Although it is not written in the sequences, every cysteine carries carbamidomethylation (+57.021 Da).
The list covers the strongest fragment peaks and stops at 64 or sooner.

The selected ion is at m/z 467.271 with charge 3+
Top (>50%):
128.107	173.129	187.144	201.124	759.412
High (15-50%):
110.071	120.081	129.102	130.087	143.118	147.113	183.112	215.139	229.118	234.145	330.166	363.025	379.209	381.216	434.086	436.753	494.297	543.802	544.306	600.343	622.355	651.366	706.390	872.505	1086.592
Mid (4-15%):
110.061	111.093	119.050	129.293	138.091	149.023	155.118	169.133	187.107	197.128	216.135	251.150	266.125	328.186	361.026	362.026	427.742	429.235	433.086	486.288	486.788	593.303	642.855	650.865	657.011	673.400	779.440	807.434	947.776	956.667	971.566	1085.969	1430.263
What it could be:
1. VTLDVLHQIFSK: 0.99
PTMs: none
Formula: C65H106N16O18
Calculated mass: 1398.7871 Da
Share of listed intensity explained: 75%
Backbone bonds with an ion: 11 of 11
Precursor neutral mass: 1398.791 Da
Order taken from the database: none
Assigned peaks:
imm. H 110.07
imm. F 120.08
y1-H2O 129.10
y1-NH3 130.09
y1 147.11
a2 173.13
b2-H2O 183.11
internal TL-CO 187.14
internal TL-H2O 197.13
b2 201.12
internal TL 215.14
y2-H2O 216.14
internal LD 229.12
y2 234.15
internal LH 251.15
internal HQ 266.13
internal LDV 328.19
internal TLD 330.17
internal LHQ 379.21
y3 381.22
b4 429.24
y7 2+ 436.75
y8 2+ 486.29
y8 2+ isotope 486.79
y4 494.30
y9 2+ 543.80
y9 2+ isotope 544.31
y10 2+ 600.34
y5 622.36
y11 2+ 650.87
y6 759.41
y7 872.51
y8 971.57
y9 1086.59

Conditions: Organism: Homo sapiens. The sample: run type: fraction series; strain: Hep3B; material: cells; health: hepatocellular carcinoma; method: Q Exactive, data-dependent LC-MS/MS; fraction: fraction 20. The peptide ions were fragmented by HCD.